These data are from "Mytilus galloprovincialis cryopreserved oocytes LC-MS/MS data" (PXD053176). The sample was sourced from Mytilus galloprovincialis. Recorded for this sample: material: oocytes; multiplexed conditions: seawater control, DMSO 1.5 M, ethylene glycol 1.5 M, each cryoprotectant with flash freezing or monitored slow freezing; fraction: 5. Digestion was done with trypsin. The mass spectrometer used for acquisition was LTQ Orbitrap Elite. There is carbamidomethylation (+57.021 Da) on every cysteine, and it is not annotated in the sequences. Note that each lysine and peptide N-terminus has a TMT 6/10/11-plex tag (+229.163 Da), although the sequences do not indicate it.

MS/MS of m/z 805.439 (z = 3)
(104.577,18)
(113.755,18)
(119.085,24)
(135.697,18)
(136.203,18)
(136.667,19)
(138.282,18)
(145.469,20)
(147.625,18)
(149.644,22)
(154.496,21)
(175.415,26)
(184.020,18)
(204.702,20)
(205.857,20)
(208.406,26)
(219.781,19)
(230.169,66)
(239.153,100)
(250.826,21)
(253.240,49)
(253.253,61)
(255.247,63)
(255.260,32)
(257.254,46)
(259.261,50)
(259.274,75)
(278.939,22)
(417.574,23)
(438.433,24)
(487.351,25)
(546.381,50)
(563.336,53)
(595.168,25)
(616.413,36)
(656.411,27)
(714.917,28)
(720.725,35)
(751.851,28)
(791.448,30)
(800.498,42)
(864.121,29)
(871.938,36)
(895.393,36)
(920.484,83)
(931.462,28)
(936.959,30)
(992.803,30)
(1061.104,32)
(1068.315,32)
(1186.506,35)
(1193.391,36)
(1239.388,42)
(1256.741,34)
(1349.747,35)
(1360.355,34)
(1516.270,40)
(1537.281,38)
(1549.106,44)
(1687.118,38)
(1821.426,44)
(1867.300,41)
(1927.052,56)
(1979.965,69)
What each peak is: y3+ +GIK 546.381 | b3+ +YGI 563.336 | b5+ +ID 791.448 | b6+ +E 920.484 | whole tag 230.169
Interpretation: YGIIDEMFTGDVINAGIK [0.60]
Measured neutral mass: 2413.295 Da